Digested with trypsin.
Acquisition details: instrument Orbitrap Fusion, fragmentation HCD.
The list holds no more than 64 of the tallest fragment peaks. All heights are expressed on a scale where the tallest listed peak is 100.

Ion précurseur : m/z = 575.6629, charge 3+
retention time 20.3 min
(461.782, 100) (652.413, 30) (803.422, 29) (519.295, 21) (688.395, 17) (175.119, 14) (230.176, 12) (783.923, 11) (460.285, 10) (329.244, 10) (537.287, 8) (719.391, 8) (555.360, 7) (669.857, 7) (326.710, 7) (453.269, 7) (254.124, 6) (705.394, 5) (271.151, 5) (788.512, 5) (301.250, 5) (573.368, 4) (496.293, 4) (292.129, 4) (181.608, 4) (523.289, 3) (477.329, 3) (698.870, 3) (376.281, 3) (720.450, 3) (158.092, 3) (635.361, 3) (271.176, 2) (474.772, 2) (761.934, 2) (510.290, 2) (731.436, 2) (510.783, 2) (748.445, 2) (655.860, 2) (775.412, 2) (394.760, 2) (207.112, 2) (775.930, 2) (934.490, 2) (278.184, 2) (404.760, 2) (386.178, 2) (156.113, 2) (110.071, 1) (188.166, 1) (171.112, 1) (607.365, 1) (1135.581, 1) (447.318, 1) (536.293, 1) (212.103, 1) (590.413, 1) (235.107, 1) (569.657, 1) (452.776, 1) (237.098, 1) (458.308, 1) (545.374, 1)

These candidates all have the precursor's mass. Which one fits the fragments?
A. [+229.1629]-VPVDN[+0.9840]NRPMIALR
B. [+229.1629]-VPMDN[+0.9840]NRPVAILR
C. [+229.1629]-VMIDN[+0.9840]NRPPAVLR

Option C: [+229.1629]-VMIDN[+0.9840]NRPPAVLR. In terms of matched b and y ions, the counts are 5 for A, 5 for B and 17 for C.

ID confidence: firm, 99%
Peaks accounted for: y(1) 175.119; y(4) 458.308; y(5) 555.360; y(5)++ 278.184; y(6) 652.413; y(6)++ 326.710; y(7)++ 404.760; y(8)++ 461.782; y(9)++ 519.295; y(12)++ 698.870; b(3) 573.368; b(4) 688.395; b(5) 803.422; b(7)++ 537.287; b(10)++ 669.857; b(11)++ 719.391; b(12)++ 775.930; y(1)-NH3 158.092; y(2)-NH3 271.176; y(8)-NH3++ 453.269; y(9)-NH3++ 510.783; y(10)-NH3 1135.581; precursor-H2O+++ 569.657; internal AV 171.112; internal NR 271.151; internal N[+0.9840]NR 386.178